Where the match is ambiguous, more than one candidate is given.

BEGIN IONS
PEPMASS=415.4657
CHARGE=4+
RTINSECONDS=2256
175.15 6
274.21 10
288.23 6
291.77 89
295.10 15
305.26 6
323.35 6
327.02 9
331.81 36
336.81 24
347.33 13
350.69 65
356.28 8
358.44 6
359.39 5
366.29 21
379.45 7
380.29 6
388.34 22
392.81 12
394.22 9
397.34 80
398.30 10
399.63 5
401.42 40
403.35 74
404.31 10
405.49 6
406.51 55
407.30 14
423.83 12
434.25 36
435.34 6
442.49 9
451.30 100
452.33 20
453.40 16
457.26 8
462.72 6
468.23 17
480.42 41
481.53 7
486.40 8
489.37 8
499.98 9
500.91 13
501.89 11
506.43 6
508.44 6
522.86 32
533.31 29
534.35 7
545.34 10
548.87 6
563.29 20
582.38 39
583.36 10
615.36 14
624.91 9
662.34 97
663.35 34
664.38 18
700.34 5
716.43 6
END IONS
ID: [TMTpro]-EEHLAC[Carbamidomethyl]FGHVR
Confidence in the match: confident, 99%
PTMs: a TMTpro tag on the N-terminus and carbamidomethylation on C6
Calculated monoisotopic mass: 1657.8319 Da
Intensity explained: 25%
Cleavages seen: 10 of 10
Organism: Homo sapiens
Order taken from the database: none
Fragment ions: 175.15 (y1 +R), 274.21 (y2 +V), 468.23 (y4 +GH), 615.36 (y5 +F), 388.34 (y6++ +C[Carbamidomethyl]), 423.83 (y7++ +A), 480.42 (y8++ +L), 548.87 (y9++ +H), 366.29 (y9+++), 434.25 (b1 +[TMTpro]-E), 563.29 (b2 +E), 700.34 (b3 +H), 350.69 (b3++), 522.86 (b6++ +LAC[Carbamidomethyl]), 624.91 (b8++ +FG), 394.22 (y3-NH3), 545.34 (b2-H2O), 435.34 (b1 M+1)

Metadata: The sample material stems from Homo sapiens. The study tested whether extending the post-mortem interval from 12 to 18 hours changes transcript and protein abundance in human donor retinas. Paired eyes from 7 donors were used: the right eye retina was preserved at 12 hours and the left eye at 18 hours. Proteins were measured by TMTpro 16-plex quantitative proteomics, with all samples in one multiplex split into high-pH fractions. The protease used was trypsin. Fragmentation was carried out by CID, with Orbitrap Eclipse as the instrument. MS2 resolution: low (0.5 m/z tolerance).